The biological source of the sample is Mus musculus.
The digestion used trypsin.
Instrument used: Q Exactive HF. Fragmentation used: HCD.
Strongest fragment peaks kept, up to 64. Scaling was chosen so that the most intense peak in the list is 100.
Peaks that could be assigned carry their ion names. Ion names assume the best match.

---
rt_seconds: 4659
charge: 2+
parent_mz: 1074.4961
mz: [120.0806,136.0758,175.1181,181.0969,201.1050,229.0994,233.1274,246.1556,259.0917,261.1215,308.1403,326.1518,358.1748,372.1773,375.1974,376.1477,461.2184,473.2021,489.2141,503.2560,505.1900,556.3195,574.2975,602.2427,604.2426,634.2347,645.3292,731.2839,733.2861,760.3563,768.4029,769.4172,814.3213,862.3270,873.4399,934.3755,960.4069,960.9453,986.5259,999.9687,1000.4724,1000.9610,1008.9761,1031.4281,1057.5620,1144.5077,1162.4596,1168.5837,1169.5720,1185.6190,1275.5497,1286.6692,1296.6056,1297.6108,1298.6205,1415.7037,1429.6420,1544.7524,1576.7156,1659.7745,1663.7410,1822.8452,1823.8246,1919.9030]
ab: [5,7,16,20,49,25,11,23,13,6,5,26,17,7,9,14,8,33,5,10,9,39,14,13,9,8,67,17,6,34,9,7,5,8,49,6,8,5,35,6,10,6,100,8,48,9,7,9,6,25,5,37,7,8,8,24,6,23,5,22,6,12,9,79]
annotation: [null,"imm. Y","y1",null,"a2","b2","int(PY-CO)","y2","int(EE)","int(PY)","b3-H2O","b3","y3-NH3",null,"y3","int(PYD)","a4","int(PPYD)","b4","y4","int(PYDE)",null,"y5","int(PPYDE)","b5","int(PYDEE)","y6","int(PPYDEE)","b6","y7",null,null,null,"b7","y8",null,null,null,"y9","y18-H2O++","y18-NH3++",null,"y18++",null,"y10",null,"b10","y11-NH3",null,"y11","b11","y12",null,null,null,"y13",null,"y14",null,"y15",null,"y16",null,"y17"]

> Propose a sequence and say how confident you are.
#1 MPPYDEETQAIIDAAQEAR: near certain, 99%